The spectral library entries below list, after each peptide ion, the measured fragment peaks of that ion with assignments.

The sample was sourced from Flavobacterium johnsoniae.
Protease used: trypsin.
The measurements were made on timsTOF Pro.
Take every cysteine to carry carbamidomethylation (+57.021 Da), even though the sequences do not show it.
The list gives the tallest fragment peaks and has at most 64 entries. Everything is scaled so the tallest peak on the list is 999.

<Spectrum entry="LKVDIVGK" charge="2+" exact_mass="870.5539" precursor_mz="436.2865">
<msms>
  <p MZ="204.136" int="54" ion="y2"/>
  <p MZ="215.101" int="37"/>
  <p MZ="256.162" int="64"/>
  <p MZ="260.213" int="37"/>
  <p MZ="272.123" int="32"/>
  <p MZ="300.193" int="30"/>
  <p MZ="303.205" int="139" ion="y3"/>
  <p MZ="311.206" int="61"/>
  <p MZ="322.197" int="29"/>
  <p MZ="328.185" int="258" ion="internal VDI"/>
  <p MZ="339.209" int="99"/>
  <p MZ="341.254" int="64" ion="b3"/>
  <p MZ="343.199" int="41" ion="internal KVD"/>
  <p MZ="358.179" int="51"/>
  <p MZ="371.215" int="133"/>
  <p MZ="379.745" int="133" ion="y7^2"/>
  <p MZ="380.246" int="162"/>
  <p MZ="382.221" int="62"/>
  <p MZ="399.251" int="34"/>
  <p MZ="407.267" int="83"/>
  <p MZ="415.232" int="65"/>
  <p MZ="416.285" int="169" ion="y4"/>
  <p MZ="427.258" int="51" ion="internal VDIV"/>
  <p MZ="429.268" int="61"/>
  <p MZ="439.246" int="34"/>
  <p MZ="442.288" int="35"/>
  <p MZ="450.268" int="128"/>
  <p MZ="456.285" int="138" ion="b4"/>
  <p MZ="467.300" int="68"/>
  <p MZ="471.294" int="48"/>
  <p MZ="483.366" int="61"/>
  <p MZ="486.274" int="121"/>
  <p MZ="510.328" int="39"/>
  <p MZ="514.296" int="44" ion="y5-NH3"/>
  <p MZ="527.356" int="102"/>
  <p MZ="531.313" int="469" ion="y5"/>
  <p MZ="541.360" int="114"/>
  <p MZ="555.347" int="75"/>
  <p MZ="569.358" int="141" ion="b5"/>
  <p MZ="571.366" int="73"/>
  <p MZ="586.365" int="121"/>
  <p MZ="596.383" int="33"/>
  <p MZ="597.335" int="34"/>
  <p MZ="599.359" int="116"/>
  <p MZ="614.367" int="308"/>
  <p MZ="615.359" int="38"/>
  <p MZ="617.404" int="105"/>
  <p MZ="630.383" int="999" ion="y6"/>
  <p MZ="632.387" int="128"/>
  <p MZ="674.424" int="342"/>
  <p MZ="682.443" int="40"/>
  <p MZ="699.454" int="75"/>
  <p MZ="710.430" int="40"/>
  <p MZ="727.449" int="137"/>
  <p MZ="745.462" int="510"/>
  <p MZ="758.478" int="360" ion="y7"/>
  <p MZ="767.466" int="35"/>
  <p MZ="769.472" int="34"/>
  <p MZ="855.570" int="83"/>
  <p MZ="856.524" int="99"/>
  <p MZ="873.558" int="115"/>
  <p MZ="887.551" int="45"/>
  <p MZ="967.550" int="33"/>
  <p MZ="1351.852" int="92"/>
</msms>
</Spectrum>
Estimated probability: 99%

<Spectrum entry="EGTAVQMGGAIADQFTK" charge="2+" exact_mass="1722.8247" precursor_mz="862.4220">
<msms>
  <p MZ="248.147" int="34"/>
  <p MZ="313.148" int="73"/>
  <p MZ="341.145" int="75" ion="b4-H2O"/>
  <p MZ="359.159" int="84" ion="b4"/>
  <p MZ="396.221" int="41"/>
  <p MZ="412.224" int="66"/>
  <p MZ="413.208" int="39"/>
  <p MZ="430.231" int="41" ion="a5"/>
  <p MZ="440.220" int="89" ion="b5-H2O"/>
  <p MZ="458.224" int="100" ion="b5"/>
  <p MZ="519.198" int="26"/>
  <p MZ="558.197" int="28"/>
  <p MZ="568.274" int="45" ion="b6-H2O"/>
  <p MZ="586.286" int="109" ion="b6"/>
  <p MZ="618.259" int="35"/>
  <p MZ="621.166" int="34"/>
  <p MZ="625.819" int="27"/>
  <p MZ="633.815" int="39" ion="y12^2"/>
  <p MZ="638.317" int="77" ion="y5"/>
  <p MZ="645.303" int="28"/>
  <p MZ="669.790" int="44"/>
  <p MZ="686.245" int="37"/>
  <p MZ="699.310" int="54" ion="b7-H2O"/>
  <p MZ="700.304" int="32" ion="b7-NH3"/>
  <p MZ="709.351" int="147" ion="y6"/>
  <p MZ="717.319" int="128" ion="b7"/>
  <p MZ="722.334" int="32"/>
  <p MZ="730.372" int="35"/>
  <p MZ="757.327" int="33" ion="b8-NH3"/>
  <p MZ="760.364" int="32"/>
  <p MZ="774.359" int="29" ion="b8"/>
  <p MZ="778.355" int="36"/>
  <p MZ="822.440" int="76" ion="y7"/>
  <p MZ="823.991" int="38"/>
  <p MZ="829.364" int="29"/>
  <p MZ="844.399" int="48"/>
  <p MZ="854.946" int="35"/>
  <p MZ="860.400" int="32"/>
  <p MZ="864.413" int="52"/>
  <p MZ="866.400" int="165"/>
  <p MZ="866.732" int="76"/>
  <p MZ="867.064" int="112"/>
  <p MZ="884.399" int="31" ion="b10-H2O"/>
  <p MZ="893.481" int="49" ion="y8"/>
  <p MZ="902.403" int="39" ion="b10"/>
  <p MZ="950.490" int="78" ion="y9"/>
  <p MZ="953.459" int="27"/>
  <p MZ="984.461" int="27"/>
  <p MZ="984.956" int="74"/>
  <p MZ="997.481" int="31" ion="b11-H2O"/>
  <p MZ="1007.518" int="297" ion="y10"/>
  <p MZ="1020.476" int="62"/>
  <p MZ="1052.479" int="32"/>
  <p MZ="1107.499" int="31"/>
  <p MZ="1138.557" int="117" ion="y11"/>
  <p MZ="1169.020" int="26"/>
  <p MZ="1242.452" int="33"/>
  <p MZ="1266.634" int="202" ion="y12"/>
  <p MZ="1706.806" int="64"/>
  <p MZ="1723.845" int="999" ion="precursor"/>
  <p MZ="2020.920" int="36"/>
  <p MZ="2226.997" int="219"/>
  <p MZ="2298.037" int="109"/>
  <p MZ="2355.058" int="184"/>
</msms>
</Spectrum>
Estimated probability: 99%